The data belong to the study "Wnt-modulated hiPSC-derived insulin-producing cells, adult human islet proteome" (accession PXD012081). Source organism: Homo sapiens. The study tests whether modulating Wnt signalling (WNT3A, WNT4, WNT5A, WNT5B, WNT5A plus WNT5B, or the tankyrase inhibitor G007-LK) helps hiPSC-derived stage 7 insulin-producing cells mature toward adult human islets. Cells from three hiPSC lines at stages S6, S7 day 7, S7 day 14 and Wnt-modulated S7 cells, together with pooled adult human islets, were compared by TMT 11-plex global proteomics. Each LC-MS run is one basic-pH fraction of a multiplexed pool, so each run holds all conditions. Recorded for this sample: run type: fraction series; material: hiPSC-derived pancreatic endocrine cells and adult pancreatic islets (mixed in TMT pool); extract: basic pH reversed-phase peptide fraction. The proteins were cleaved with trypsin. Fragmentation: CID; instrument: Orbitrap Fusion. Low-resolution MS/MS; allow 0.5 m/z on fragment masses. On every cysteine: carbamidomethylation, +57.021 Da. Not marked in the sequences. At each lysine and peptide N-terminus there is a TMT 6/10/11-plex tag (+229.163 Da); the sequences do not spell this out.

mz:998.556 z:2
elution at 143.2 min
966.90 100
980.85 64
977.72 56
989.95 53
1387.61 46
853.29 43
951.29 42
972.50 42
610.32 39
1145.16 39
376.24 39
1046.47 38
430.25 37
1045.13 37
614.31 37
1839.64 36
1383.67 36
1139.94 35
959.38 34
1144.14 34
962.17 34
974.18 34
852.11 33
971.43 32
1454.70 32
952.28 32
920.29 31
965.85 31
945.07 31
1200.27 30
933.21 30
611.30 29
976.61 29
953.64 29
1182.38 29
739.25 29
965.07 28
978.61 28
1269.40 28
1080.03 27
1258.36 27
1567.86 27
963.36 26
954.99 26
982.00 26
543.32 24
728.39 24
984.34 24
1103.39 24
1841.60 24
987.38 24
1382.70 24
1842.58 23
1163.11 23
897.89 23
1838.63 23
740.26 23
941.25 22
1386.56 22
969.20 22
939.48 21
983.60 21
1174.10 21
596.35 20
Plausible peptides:
1. AELANSTEVLESFK	0.99
Elemental formula: C83[13C]8H148N18[15N]2O29
Calculated monoisotopic mass: 1995.0930 Da
Share of listed intensity explained: 19%
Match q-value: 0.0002
Source protein: Integrator complex subunit 10 (INTS10, Q9NVR2)
Position in protein: 401-414
Protein's organism: Homo sapiens
Precursor neutral mass: 1995.097 Da
What each peak is:
966.90 100 [unassigned]
980.85 64 [unassigned]
977.72 56 [unassigned]
989.95 53 [unassigned]
1387.61 46 [unassigned]
853.29 43 [unassigned]
951.29 42 [y(6)]
972.50 42 [unassigned]
610.32 39 [y(3)]
1145.16 39 [unassigned]
376.24 39 [y(1)]
1046.47 38 [unassigned]
430.25 37 [b(2)]
1045.13 37 [unassigned]
614.31 37 [b(4)]
1839.64 36 [unassigned]
1383.67 36 [unassigned]
1139.94 35 [unassigned]
959.38 34 [unassigned]
1144.14 34 [unassigned]
962.17 34 [unassigned]
974.18 34 [unassigned]
852.11 33 [y(5)]
971.43 32 [unassigned]
1454.70 32 [unassigned]
952.28 32 [y(6) isotope]
920.29 31 [unassigned]
965.85 31 [unassigned]
945.07 31 [unassigned]
1200.27 30 [unassigned]
933.21 30 [unassigned]
611.30 29 [unassigned]
976.61 29 [unassigned]
953.64 29 [unassigned]
1182.38 29 [unassigned]
739.25 29 [y(4)]
965.07 28 [unassigned]
978.61 28 [unassigned]
1269.40 28 [unassigned]
1080.03 27 [unassigned]
1258.36 27 [unassigned]
1567.86 27 [unassigned]
963.36 26 [unassigned]
954.99 26 [unassigned]
982.00 26 [unassigned]
543.32 24 [b(3)]
728.39 24 [b(5)]
984.34 24 [unassigned]
1103.39 24 [unassigned]
1841.60 24 [unassigned]
987.38 24 [unassigned]
1382.70 24 [y(10)]
1842.58 23 [unassigned]
1163.11 23 [unassigned]
897.89 23 [unassigned]
1838.63 23 [unassigned]
740.26 23 [unassigned]
941.25 22 [unassigned]
1386.56 22 [b(11)]
969.20 22 [unassigned]
939.48 21 [unassigned]
983.60 21 [unassigned]
1174.10 21 [unassigned]
596.35 20 [b(4)-H2O]